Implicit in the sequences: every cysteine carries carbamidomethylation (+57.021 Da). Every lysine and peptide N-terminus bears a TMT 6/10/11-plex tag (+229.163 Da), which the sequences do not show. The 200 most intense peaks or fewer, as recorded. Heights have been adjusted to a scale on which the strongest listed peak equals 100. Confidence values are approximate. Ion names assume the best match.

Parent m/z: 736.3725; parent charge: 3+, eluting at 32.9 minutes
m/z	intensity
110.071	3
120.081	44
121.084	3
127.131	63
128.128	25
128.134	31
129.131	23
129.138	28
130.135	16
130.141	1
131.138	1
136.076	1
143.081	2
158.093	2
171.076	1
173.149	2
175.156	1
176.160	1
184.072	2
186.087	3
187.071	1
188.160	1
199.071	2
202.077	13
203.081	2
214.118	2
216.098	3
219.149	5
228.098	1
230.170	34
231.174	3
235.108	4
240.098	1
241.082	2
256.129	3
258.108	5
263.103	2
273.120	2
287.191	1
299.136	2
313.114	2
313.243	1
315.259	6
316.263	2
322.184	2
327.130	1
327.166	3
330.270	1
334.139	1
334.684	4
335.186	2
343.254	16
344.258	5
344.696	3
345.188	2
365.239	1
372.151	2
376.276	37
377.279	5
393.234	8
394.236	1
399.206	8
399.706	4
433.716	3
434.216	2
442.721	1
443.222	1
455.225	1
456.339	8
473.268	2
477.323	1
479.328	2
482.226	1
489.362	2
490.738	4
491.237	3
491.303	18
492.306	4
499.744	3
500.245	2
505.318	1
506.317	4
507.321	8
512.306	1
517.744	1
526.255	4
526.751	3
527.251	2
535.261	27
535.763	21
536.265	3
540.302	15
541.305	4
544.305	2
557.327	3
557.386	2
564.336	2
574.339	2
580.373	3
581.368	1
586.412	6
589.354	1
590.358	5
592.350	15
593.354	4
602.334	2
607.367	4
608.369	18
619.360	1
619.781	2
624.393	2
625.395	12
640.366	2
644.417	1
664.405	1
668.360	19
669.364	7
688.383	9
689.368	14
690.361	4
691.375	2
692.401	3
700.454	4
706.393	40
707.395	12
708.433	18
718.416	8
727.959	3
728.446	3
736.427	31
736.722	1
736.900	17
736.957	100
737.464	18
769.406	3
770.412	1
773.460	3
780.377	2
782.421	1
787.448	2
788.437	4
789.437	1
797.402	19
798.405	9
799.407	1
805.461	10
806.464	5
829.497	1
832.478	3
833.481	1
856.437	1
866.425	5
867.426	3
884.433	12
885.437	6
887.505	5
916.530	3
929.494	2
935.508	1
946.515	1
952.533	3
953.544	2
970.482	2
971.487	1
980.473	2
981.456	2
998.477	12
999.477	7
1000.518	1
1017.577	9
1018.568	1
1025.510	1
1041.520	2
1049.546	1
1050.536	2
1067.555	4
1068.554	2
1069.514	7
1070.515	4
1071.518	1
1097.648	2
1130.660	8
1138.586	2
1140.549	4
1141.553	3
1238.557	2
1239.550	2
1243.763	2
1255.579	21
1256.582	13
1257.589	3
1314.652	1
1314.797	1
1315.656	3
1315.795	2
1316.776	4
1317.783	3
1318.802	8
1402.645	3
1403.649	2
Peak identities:
y1 +K	376.276
y2 +D	491.303
y3 +T	592.350
y4 +N	706.393
y5 +V	805.461
y6 +F	952.533
y7 +D	1067.555
y8 +A	1138.586
b1 +Y	393.234
b2 +F	540.302
b3 +Q	668.360
b4 +E	797.402
b5 +S	884.433
b6 +N	998.477
b7 +A	1069.514
b8 +A	1140.549
b9 +D	1255.579
b10 +F	1402.645
y3-18	574.339
y4-18	688.383
y4-17	689.368
y4-18^2+	344.696
y4-17^2+	345.188
y5-18	787.448
y5-17	788.437
y6-17	935.508
y7-18	1049.546
y7-17	1050.536
b4-17	780.377
b5-18	866.425
b6-18	980.473
b6-17	981.456
b9-17	1238.557
a1	365.239
a2	512.306
a3	640.366
a4	769.406
a5	856.437
a6	970.482
a7	1041.520
int(AA)	143.081
int(NA-28)	158.093
int(NA)	186.087
int(AD)	187.071
int(VN)	214.118
int(NT)	216.098
int(DF-28)	235.108
int(QE-18)	240.098
int(QE)	258.108
int(DF)	263.103
int(SNA)	273.120
int(ADF)	334.139
int(NAAD)	372.151
immonium F	120.081
immonium Y	136.076
cleaved tag	230.170
reporter	127.131
reporter	128.128
reporter	128.134
reporter	129.131
reporter	129.138
reporter	130.135
reporter	130.141
reporter	131.138
immonium F isotope	121.084
cleaved tag isotope	231.174
y1 isotope	377.279
b1 isotope	394.236
y2 isotope	492.306
b2 isotope	541.305
y3 isotope	593.354
b3 isotope	669.364
y4 isotope	707.395
a4 isotope	770.412
y5-17 isotope	789.437
b4 isotope	798.405
b4 2nd isotope	799.407
y5 isotope	806.464
b5-18 isotope	867.426
b5 isotope	885.437
y6 isotope	953.544
a6 isotope	971.487
b6 isotope	999.477
y7 isotope	1068.554
b7 isotope	1070.515
b7 2nd isotope	1071.518
b8 isotope	1141.553
b9-17 isotope	1239.550
b9 isotope	1256.582
b9 2nd isotope	1257.589
b10 isotope	1403.649
Candidate: YFQESNAADFVNTDK (prob. 0.99)
Mods: only the fixed ones
Error: +0.4 ppm
Backbone bonds with an ion: 14 of 14
Protein match: DegT/DnrJ/EryC1/StrS family aminotransferase (EU348_09515, A0A411DM19)
Protein positions: 329-343
Peptide ends: one end was not made by the enzyme
Order not fixed by the main ion series: none

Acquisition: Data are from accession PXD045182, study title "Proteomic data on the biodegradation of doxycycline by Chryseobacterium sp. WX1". Origin (species): Chryseobacterium sp. P567. Recorded for this sample: strain: WX1; material: cells; time: 24 h; medium: doxycycline degradation medium. Digestion enzyme: trypsin. Fragment spectra were generated by HCD and measured on Orbitrap Exploris 480.